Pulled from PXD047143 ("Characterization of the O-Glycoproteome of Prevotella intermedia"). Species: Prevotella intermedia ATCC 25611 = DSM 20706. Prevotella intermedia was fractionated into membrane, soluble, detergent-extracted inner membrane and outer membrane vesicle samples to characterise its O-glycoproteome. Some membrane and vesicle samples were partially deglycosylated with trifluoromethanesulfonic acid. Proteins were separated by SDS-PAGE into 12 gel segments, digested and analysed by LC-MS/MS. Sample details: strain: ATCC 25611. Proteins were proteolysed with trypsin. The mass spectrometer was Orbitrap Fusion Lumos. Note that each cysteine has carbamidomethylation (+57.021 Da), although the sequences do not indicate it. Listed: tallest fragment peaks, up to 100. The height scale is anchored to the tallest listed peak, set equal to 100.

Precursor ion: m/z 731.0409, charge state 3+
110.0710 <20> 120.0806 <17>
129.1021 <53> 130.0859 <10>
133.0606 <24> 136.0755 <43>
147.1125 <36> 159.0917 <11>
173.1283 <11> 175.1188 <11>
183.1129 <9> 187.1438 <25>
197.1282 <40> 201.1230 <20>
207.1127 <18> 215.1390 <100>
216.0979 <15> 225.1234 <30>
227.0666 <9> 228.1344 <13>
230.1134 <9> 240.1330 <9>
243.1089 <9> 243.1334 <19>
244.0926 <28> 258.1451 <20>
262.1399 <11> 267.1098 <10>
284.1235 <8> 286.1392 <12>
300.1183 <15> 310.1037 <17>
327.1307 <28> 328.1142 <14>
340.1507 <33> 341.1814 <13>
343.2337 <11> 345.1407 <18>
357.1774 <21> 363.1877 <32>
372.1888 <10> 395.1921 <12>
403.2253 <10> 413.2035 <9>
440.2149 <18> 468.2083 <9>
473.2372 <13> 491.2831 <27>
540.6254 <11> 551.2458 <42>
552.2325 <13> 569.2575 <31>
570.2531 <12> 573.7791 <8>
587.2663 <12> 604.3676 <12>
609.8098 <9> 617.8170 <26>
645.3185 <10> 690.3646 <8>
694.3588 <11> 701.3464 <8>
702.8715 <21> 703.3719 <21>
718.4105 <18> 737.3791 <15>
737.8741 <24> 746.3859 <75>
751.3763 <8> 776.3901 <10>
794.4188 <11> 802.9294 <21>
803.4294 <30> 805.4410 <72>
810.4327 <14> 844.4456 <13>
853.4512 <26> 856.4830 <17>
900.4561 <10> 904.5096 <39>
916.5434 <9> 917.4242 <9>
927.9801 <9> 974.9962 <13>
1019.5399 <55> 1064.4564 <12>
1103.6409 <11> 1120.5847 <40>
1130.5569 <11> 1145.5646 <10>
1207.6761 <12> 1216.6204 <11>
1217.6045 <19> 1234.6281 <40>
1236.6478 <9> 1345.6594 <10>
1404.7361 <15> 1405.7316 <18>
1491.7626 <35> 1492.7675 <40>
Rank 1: ELDQTISGLNTDVSNLKTDK
Certainty: 99%
Mods: none
Elemental formula: C91H155N25O37
Calculated mass: 2190.1016 Da
Error: -0.3 ppm
Explained intensity: 67%
Stretches of unproven order: E1-L2, D3-Q4, G8-L9
Labelled peaks: [(147.1125, "y1+"), (262.1399, "y2+"), (363.1877, "y3+"), (491.2831, "y4+"), (604.3676, "y5+"), (718.4105, "y6+"), (805.4410, "y7+"), (403.2253, "y7++"), (904.5096, "y8+"), (1019.5399, "y9+"), (1120.5847, "y10+"), (1234.6281, "y11+"), (617.8170, "y11++"), (1404.7361, "y13+"), (702.8715, "y13++"), (1491.7626, "y14+"), (746.3859, "y14++"), (802.9294, "y15++"), (853.4512, "y16++"), (974.9962, "y18++"), (243.1334, "b2+"), (587.2663, "b5+"), (129.1021, "y1-H2O+"), (130.0859, "y1-NH3+"), (1216.6204, "y11-H2O+"), (1217.6045, "y11-NH3+"), (694.3588, "y13-NH3++"), (737.3791, "y14-H2O++"), (737.8741, "y14-NH3++"), (794.4188, "y15-NH3++"), (844.4456, "y16-H2O++"), (225.1234, "b2-H2O+"), (340.1507, "b3-H2O+"), (468.2083, "b4-H2O+"), (569.2575, "b5-H2O+"), (215.1390, "a2+"), (173.1283, "int IS-CO"), (183.1129, "int IS-H2O"), (201.1230, "int IS"), (216.0979, "int NT"), (228.1344, "int LN"), (230.1134, "int QT"), (240.1330, "int ISG-H2O"), (244.0926, "int DQ"), (258.1451, "int ISG"), (327.1307, "int DQT-H2O"), (343.2337, "int LKT"), (345.1407, "int DQT"), (357.1774, "int LDQ"), (372.1888, "int SGLN"), (703.3719, "y13++ isotope"), (803.4294, "y15++ isotope"), (1405.7316, "y13+ isotope"), (1492.7675, "y14+ isotope")]
Likely co-fragmented peptide: LGDIM[Oxidation]DTDLYYK [z=2] - b3+ 286.1392, y3+ 473.2372, y5+ 701.3464, y7+ 917.4242, y8+ 1064.4564